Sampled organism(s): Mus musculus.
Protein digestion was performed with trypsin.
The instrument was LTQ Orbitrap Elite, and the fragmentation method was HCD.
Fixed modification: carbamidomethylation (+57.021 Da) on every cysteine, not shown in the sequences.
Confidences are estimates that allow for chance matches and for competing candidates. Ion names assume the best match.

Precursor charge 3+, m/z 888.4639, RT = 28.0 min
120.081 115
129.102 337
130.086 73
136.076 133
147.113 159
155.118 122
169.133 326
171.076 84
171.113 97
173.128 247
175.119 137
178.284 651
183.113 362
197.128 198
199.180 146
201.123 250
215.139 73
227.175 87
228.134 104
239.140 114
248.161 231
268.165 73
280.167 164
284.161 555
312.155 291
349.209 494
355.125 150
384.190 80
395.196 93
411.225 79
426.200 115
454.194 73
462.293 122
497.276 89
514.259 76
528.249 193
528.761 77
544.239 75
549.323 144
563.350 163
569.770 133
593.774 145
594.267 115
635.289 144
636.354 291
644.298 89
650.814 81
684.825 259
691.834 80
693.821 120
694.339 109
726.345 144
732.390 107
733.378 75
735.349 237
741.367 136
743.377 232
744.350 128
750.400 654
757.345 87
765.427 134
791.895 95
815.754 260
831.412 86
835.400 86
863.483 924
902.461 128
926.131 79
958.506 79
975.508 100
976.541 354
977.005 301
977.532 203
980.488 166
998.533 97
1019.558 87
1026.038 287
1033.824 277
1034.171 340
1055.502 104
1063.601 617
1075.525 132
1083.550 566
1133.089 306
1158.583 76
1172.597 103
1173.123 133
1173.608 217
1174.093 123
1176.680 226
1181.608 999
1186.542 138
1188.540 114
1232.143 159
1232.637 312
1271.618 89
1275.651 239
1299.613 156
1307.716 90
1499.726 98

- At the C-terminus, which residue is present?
  Lysine (K)

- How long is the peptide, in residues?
  A total of 24 residues.

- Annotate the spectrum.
  129.10 -> y1-H2O, 130.09 -> y1-NH3, 147.11 -> y1, 169.13 -> internal PV-CO, 173.13 -> a2, 183.11 -> b2-H2O, 197.13 -> internal PV, 199.18 -> internal II-CO, 201.12 -> b2, 215.14 -> internal IT, 227.18 -> internal II, 228.13 -> internal IN, 248.16 -> y2, 284.16 -> b3-H2O, 312.16 -> internal PVD, 349.21 -> y3, 411.23 -> internal PVDV, 462.29 -> y4, 549.32 -> y5, 636.35 -> y6, 732.39 -> y7-H2O, 733.38 -> y7-NH3, 735.35 -> b13-H2O++, 744.35 -> b13++, 750.40 -> y7, 791.90 -> b14-H2O++, 835.40 -> b15-H2O++, 863.48 -> y8, 1026.04 -> y18++, 1063.60 -> y10, 1083.55 -> y19++, 1133.09 -> y20++, 1172.60 -> y21-H2O++, 1176.68 -> y11, 1181.61 -> y21++, 1232.14 -> y22++, 1232.64 -> y22++ isotope, 1275.65 -> y23++, 1307.72 -> y12

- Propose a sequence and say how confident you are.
  ISTPVDVNNREMMLSIINSSITTK (confidence 99%)

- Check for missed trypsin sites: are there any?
  The enzyme failed to cut after R10, giving a count of 1.